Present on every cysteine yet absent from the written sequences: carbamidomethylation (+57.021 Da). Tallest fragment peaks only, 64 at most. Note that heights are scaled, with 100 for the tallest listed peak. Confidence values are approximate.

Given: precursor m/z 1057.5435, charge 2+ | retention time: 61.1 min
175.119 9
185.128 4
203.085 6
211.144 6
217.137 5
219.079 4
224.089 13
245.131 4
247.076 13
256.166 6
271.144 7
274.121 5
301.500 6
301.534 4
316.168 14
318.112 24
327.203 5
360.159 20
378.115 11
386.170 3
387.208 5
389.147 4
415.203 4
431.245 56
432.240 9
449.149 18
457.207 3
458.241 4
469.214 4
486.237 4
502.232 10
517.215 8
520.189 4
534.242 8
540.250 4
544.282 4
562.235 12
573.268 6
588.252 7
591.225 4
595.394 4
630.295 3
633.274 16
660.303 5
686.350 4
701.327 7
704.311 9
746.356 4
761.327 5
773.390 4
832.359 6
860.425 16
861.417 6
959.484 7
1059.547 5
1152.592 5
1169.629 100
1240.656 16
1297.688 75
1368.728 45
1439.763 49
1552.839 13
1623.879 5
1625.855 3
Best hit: IMDMAIAAGAPLVSLNDGAGAR (confident)
Modified residues: none
Calculated monoisotopic mass: 2113.0660 Da
Share of listed intensity explained: 68%
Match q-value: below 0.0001
Stretches of unproven order: I1-M2, P11-L12, N16-A21
Ions assigned: 175.12 y1, 185.13 int AI, 203.09 int MA, 211.14 int PL, 217.14 a2, 219.08 int MD-CO, 245.13 b2, 247.08 int MD, 256.17 int AIA, 316.17 int MAI, 318.11 int DMA, 327.20 int AIAA, 360.16 b3, 378.12 int MDM, 387.21 int MAIA, 449.15 int MDMA, 534.24 a5, 562.24 b5, 660.30 y7, 746.36 b7, 773.39 y8, 860.43 y9, 959.48 y10, 1152.59 y12-NH3, 1169.63 y12, 1240.66 y13, 1297.69 y14, 1368.73 y15, 1439.76 y16, 1552.84 y17, 1623.88 y18

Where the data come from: Species: Streptomyces peucetius subsp. caesius. Digestion protease: trypsin. The instrument in this experiment was Q Exactive HF; ions were fragmented by HCD.